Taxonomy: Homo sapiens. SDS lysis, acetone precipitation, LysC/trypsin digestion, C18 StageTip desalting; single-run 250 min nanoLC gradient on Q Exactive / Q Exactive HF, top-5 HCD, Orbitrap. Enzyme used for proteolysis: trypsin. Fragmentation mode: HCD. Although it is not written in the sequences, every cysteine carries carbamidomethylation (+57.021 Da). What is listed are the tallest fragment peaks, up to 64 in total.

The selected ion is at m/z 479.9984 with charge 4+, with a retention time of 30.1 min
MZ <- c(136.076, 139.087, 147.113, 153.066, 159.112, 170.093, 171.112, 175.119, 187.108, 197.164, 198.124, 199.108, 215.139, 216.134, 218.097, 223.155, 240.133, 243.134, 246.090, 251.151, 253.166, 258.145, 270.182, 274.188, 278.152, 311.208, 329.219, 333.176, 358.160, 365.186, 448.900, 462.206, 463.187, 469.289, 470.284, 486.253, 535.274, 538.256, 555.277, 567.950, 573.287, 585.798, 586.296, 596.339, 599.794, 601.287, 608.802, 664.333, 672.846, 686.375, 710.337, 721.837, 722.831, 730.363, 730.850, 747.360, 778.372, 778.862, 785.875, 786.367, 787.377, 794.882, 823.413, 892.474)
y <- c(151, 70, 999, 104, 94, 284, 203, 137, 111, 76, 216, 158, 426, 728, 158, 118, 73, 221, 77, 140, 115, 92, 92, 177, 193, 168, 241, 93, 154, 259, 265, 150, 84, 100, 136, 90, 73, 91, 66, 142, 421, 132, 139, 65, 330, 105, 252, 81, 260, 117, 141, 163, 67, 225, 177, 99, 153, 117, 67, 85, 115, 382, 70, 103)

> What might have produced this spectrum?
1. SKIEDIRAEQEREGEK (prob. 99%)

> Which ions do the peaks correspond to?
147.113  y1
216.134  b2
215.139  internal IE-CO
573.287  b5
794.882  y13²⁺
448.900  y11³⁺
672.846  y11²⁺
329.219  b3
730.363  y12²⁺
243.134  internal IE
198.124  b2-H2O
311.208  b3-H2O
199.108  b2-NH3
358.160  internal IED
567.950  y14³⁺
686.375  b6
601.287  y5-NH3
747.360  y6
333.176  y3
258.145  y2-H2O
538.256  y9²⁺
486.253  internal KIED
786.367  y13-NH3²⁺
664.333  y11-NH3²⁺
785.875  y13-H2O²⁺
555.277  b5-H2O

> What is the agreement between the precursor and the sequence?
The mass error is +2.4 ppm, as the calculated m/z is 479.9973.

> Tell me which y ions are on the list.
y1, y3, y6, y9, y11, y12, y13 and y14.

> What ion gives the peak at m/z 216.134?
It is b2 at m/z 216.134: the first 2 residues (SK), charge 1+.